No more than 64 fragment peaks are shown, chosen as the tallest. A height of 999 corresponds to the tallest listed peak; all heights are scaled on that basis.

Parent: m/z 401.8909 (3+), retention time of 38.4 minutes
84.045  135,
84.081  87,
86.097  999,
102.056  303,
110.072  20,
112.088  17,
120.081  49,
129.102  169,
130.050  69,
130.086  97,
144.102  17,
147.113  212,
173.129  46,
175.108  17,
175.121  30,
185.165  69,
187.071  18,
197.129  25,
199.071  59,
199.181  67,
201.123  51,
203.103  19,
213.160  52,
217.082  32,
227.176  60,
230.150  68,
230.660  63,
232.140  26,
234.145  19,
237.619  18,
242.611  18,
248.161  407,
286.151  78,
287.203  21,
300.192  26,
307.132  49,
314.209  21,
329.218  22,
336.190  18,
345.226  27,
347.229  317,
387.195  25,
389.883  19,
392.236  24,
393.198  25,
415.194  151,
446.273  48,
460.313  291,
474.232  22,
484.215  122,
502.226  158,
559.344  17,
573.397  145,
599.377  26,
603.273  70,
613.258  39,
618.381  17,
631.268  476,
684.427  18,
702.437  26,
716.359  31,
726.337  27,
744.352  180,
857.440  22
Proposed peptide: REESELLVTK
Estimated confidence: low, 50%
Alternative assignments: REESEIIVTK, low, 50%
Interpreted peaks for the leading candidate:
imm(L/I) 86.10
b5 631.27
y2 248.16
y3 347.23
imm(E) 102.06
y4 460.31
y1 147.11
b6 744.35
y1-H2O 129.10
b4 502.23
b3 415.19
y5 573.40
imm(E-H2O) 84.05
b4-H2O 484.22
y1-NH3 130.09
imm(K-NH3) 84.08
b2 286.15
a5 603.27
int LV-CO 185.17
y2-H2O 230.15
int LL-CO 199.18
y4^2 230.66
int LL 227.18
int ES-H2O 199.07
int LV 213.16
int VT 201.12
b5-H2O^2 307.13
int VT-CO 173.13
b5-H2O 613.26
int ES 217.08
a6 716.36
b6-H2O 726.34
y6 702.44
a3 387.20
b7 857.44
y3-H2O 329.22
a4 474.23
y5^2 287.20
int LVT 314.21
y6-H2O 684.43
b4-H2O^2 242.61
imm(R-NH3) 112.09

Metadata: The study's record names Caenorhabditis briggsae and Pristionchus pacificus. Proteins were subjected to digestion with trypsin. Fragmentation by HCD; spectra measured on Q Exactive Plus.